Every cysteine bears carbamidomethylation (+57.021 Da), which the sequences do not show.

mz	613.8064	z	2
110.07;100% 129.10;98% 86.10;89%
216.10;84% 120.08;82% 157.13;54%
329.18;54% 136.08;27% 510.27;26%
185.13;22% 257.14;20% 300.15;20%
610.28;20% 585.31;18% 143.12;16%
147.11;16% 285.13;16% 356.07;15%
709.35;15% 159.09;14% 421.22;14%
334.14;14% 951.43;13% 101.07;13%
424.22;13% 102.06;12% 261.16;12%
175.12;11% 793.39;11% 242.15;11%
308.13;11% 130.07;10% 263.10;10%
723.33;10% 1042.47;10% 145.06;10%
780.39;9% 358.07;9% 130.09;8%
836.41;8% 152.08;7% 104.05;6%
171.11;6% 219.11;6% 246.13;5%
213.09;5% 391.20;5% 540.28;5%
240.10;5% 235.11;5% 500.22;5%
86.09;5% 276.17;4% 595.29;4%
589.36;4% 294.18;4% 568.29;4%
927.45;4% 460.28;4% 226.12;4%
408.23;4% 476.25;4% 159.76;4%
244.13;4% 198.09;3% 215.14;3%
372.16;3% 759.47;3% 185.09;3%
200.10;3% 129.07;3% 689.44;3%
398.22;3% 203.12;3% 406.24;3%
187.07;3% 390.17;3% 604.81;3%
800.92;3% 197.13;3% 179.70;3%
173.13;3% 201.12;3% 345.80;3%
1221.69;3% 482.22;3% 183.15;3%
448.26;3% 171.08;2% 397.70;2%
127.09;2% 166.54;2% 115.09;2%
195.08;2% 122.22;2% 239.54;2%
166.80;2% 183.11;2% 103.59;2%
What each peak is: 147.11: y1 | 261.16: y2 | 424.22: y3 | 610.28: y5 | 709.35: y6 | 780.39: y7 | 927.45: y8 | 185.13: b2 | 300.15: b3 | 129.10: y1-18 | 130.09: y1-17 | 244.13: y2-17 | 157.13: a2 | 604.81: p-18^2+ | 334.14: internal-DFA | 86.10: L/I immonium | 102.06: E immonium | 120.08: F immonium | 136.08: Y immonium
Leading candidate: ALDFAVGEYNK
Reliability: confident
Modifications: none; Calculated mass: 1225.5979 Da; Precursor error: +0.3 ppm; Explained intensity: 42%; Bonds covered: 8 of 10; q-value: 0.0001; From protein: Cystatin-C (CST3, P01034); Position in protein: 52-62; Neutral mass: 1225.598 Da

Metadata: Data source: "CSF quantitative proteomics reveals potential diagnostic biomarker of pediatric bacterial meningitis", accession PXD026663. Sample from Homo sapiens. Conditions of this sample: material: cerebrospinal fluid. The proteins had been digested by trypsin. Which instrument? Q Exactive. Fragment peaks have been charge-reduced to 1+ wherever their charge could be determined.